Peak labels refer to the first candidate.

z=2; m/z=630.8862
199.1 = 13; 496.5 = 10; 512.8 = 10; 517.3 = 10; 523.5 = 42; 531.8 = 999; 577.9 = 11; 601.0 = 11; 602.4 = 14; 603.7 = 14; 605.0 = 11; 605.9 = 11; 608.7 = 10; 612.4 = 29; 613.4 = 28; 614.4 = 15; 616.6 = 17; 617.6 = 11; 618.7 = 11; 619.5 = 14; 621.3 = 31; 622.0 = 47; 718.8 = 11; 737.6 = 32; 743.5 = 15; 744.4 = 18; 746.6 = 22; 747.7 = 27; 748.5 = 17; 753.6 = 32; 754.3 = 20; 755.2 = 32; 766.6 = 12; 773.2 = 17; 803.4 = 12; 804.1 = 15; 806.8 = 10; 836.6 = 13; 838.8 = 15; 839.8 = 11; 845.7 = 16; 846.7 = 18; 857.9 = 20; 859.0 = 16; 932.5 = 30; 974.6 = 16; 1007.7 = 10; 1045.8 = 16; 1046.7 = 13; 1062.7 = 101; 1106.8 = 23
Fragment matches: 737.6 -> y6, 1062.7 -> y9 +PEV, 531.8 -> y9²⁺, 1106.8 -> b10, 622.0 -> p-H2O²⁺
Call: VVPEVIEQIVK(+8.01)
ID confidence: 99%
Explained intensity: 61%
Bond coverage: 3 of 10
Protein: Phosphoribosylformylglycinamidine cyclo-ligase (purM, A6QFS9)
Taxon: Staphylococcus aureus
Precursor neutral mass: 1259.758 Da
Order not shown by the fragments: P3-V5, I6-V10

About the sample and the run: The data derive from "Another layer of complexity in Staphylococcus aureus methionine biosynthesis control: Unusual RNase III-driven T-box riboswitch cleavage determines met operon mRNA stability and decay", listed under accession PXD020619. Sample organism: Staphylococcus aureus subsp. aureus str. Newman. The proteins were cleaved with trypsin. For these spectra the fragmentation method was CID. Fragment m/z values are accurate only to about 0.5.